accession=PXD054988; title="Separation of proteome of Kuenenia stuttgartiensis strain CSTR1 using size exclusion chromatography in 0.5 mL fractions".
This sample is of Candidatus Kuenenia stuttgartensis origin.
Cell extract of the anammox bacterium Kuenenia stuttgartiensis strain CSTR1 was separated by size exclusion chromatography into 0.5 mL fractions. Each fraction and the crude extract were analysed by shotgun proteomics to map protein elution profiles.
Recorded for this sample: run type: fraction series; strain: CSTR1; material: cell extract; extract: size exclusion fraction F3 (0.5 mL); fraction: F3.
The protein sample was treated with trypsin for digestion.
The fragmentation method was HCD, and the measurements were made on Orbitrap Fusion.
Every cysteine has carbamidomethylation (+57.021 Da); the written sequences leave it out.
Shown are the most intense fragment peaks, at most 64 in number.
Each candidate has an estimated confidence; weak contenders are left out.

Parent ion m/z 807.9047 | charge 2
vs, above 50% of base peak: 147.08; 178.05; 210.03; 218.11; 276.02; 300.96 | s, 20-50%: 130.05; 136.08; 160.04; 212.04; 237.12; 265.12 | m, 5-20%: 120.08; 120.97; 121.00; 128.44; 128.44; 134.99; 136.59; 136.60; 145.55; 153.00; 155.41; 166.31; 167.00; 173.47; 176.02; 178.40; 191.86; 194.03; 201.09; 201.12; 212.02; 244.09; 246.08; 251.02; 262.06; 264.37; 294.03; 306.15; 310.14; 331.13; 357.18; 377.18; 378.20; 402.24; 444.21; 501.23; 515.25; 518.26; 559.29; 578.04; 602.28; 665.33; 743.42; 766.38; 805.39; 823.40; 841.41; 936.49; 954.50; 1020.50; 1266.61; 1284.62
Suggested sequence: TYLGTFTGISNELAQ [99%]
Modifications: none; Molecular formula: C72H111N17O25; Precursor mass error: +0.7 ppm; Intensity explained: 43%; Cleavage: one end was not made by the enzyme; Order taken from the database: T1-Y2, G4-G8, S10-E12
Identified fragments:
120.08,imm F
130.05,y1-NH3
136.08,imm Y
147.08,y1
201.09,y2-NH3
218.11,y2
237.12,a2
265.12,b2
306.15,internal GTF
331.13,internal SNE
357.18,internal NEL
378.20,b3
444.21,internal ISNE
518.26,b5-H2O
665.33,b6-H2O
766.38,b7-H2O
823.40,b8-H2O
841.41,b8
936.49,b9-H2O
954.50,b9
1266.61,b12-H2O
1284.62,b12